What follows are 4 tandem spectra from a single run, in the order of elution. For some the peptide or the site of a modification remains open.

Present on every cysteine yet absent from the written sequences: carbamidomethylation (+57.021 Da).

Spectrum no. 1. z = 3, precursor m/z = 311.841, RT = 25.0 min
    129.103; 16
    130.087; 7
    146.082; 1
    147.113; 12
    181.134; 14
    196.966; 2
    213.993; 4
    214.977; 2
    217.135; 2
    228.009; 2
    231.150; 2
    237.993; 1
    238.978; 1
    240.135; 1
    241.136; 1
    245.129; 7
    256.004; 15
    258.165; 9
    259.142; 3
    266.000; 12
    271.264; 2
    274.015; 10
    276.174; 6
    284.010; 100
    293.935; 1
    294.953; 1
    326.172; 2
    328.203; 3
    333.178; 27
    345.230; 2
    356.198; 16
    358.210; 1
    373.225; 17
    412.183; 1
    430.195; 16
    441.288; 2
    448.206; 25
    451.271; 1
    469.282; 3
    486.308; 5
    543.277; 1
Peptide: KFPLDGEK
How sure: 99%
Peak labels:
y1-H2O 129.10
y1-NH3 130.09
y1 147.11
int(FP-CO) 217.14
int(FP) 245.13
b2-H2O 258.17
b2-NH3 259.14
b2 276.17
int(PLD) 326.17
y3 333.18
a3 345.23
b3-NH3 356.20
b3 373.23
y4-H2O 430.20
y4 448.21
b4-NH3 469.28
b4 486.31
y5-H2O 543.28

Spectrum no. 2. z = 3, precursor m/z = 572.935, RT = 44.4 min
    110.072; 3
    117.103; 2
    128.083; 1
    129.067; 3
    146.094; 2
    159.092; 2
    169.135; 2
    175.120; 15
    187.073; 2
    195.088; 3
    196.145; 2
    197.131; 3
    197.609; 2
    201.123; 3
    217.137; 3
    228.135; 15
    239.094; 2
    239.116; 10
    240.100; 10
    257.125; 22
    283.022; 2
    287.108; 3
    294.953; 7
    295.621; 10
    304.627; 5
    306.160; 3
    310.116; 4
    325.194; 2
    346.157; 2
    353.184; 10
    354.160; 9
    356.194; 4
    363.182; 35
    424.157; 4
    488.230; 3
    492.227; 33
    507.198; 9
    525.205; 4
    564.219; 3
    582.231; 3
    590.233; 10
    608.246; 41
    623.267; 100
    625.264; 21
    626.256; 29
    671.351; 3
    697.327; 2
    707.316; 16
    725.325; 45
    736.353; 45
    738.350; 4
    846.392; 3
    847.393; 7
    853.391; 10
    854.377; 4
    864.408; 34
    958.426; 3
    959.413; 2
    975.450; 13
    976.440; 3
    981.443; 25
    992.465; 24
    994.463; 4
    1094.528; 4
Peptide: HGN[Deamidated]NTTVQQIMEGMR
How sure: 90%
Alternatives: HGNN[Deamidated]TTVQQIMEGMR - 10%
The doubt is over which residue is modified.
Peak labels (best match):
imm H 110.07
y1 175.12
int(EG) 187.07
b2 195.09
int(TV) 201.12
int(VQ) 228.14
int(QQ) 257.13
b6-H2O 2+ 304.63
y2 306.16
b3 310.12
y3-NH3 346.16
b7-H2O 2+ 354.16
int(VQQ) 356.19
y3 363.18
b4 424.16
y8-NH3 2+ 488.23
y4 492.23
b5-H2O 507.20
b5 525.21
b6-H2O 608.25
y5 623.27
b6 626.26
a7 697.33
b7-H2O 707.32
b7 725.33
y6 736.35
b8 853.39
y7 864.41
y8-NH3 975.45
b9 981.44
y8 992.47
b10 1094.53

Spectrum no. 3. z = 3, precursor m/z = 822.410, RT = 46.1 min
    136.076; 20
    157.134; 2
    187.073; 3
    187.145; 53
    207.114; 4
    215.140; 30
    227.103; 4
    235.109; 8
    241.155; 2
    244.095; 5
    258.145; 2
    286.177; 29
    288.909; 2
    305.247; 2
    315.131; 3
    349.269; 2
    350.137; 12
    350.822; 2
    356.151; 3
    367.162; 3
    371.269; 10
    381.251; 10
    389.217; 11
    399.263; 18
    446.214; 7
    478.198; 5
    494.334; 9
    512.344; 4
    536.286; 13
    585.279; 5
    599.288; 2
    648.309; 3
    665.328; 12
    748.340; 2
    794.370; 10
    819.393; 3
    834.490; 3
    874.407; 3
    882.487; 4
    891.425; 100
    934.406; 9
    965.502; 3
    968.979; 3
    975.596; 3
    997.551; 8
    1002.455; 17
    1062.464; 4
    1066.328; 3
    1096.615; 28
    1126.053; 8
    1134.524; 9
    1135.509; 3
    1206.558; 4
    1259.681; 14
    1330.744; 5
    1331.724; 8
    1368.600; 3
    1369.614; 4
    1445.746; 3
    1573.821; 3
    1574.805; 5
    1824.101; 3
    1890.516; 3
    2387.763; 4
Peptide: TIAILGAGHYVYADQ[Deamidated]PEEFNQK
How sure: 55%
Alternatives: TIAILGAGHYVYADQPEEFNQK at M+1 - 45%
The 1 Da shift has two readings: isotope or deamidation.
Peak labels (best match):
imm Y 136.08
int(AD) 187.07
a2 187.15
int(YA-CO) 207.11
b2 215.14
int(Q[Deamidated]P) 227.10
int(YA) 235.11
y2-NH3 258.15
b3 286.18
int(YAD) 350.14
a4 371.27
b4-H2O 381.25
y3 389.22
b4 399.26
y7 2+ 446.21
b5-H2O 494.33
b5 512.34
y4 536.29
y5-NH3 648.31
y5 665.33
y6 794.37
b9 834.49
y7-NH3 874.41
y7 891.43
b10 997.55
y8-H2O 1002.46
b11 1096.62
y20 2+ 1126.05
y9 1135.51
b12 1259.68
y11 1369.61
b14 1445.75
b15 1574.81

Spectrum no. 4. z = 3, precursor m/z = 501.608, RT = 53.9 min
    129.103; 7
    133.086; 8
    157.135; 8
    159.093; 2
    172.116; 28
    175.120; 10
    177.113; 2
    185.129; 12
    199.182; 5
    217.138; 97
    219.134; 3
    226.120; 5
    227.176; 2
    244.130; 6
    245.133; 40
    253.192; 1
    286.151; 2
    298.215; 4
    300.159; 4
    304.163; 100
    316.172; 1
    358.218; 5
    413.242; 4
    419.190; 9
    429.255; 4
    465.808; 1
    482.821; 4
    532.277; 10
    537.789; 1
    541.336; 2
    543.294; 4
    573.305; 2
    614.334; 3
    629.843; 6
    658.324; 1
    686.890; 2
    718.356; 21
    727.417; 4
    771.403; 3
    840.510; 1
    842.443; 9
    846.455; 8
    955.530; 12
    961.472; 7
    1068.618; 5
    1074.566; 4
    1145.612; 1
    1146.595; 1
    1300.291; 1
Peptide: MLIALDKWLDER
How sure: 99%
Peak labels:
int(IA-CO) 157.14
imm W 159.09
y1 175.12
int(IA) 185.13
int(LI-CO) 199.18
a2 217.14
int(LI) 227.18
int(DK) 244.13
b2 245.13
y2-H2O 286.15
int(LIA) 298.22
int(ALD) 300.16
y2 304.16
b3 358.22
int(IALD) 413.24
y3 419.19
b4 429.26
y4 532.28
y8 2+ 537.79
int(LDKW) 543.29
y9 2+ 573.31
y10 2+ 629.84
y5 718.36
y6 846.46
y7 961.47
y8 1074.57
y9 1145.61

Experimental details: The biological source of the sample is Homo sapiens. The protein sample was treated with trypsin for digestion. MS/MS fragmentation: HCD.